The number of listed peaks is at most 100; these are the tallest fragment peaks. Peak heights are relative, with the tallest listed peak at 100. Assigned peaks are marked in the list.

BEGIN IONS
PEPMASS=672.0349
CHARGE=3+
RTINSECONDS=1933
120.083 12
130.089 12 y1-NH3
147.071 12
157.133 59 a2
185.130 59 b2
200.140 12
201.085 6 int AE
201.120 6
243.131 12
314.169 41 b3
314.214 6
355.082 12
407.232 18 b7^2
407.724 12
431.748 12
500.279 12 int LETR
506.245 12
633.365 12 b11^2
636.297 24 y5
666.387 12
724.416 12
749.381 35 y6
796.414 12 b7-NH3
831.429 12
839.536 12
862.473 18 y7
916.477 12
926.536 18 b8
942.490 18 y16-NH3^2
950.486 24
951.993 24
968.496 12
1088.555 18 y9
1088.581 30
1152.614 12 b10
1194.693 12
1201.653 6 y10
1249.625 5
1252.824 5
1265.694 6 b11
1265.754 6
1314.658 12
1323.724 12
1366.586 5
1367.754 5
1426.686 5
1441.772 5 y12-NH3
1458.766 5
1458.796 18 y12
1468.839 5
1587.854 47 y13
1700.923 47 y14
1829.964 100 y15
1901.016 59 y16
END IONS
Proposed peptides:
* LAELETRIPELLETMQK (confidence 99%)
PTMs: none; Calculated monoisotopic mass: 2013.0816 Da; Error: +0.6 ppm; Matched intensity: 67%; Backbone bonds with an ion: 10 of 16; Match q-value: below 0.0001; Measured neutral mass: 2013.083 Da; Order not shown by the fragments: T6-R7, P9-E10, E13-K17

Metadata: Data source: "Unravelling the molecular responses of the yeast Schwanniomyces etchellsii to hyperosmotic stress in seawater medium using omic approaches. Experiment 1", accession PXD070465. Experimental condition: organism: Schwanniomyces etchellsii; strain: CECT 11406; material: yeast cells. Digestion of the proteins employed trypsin. The peptides were measured on TripleTOF 6600+.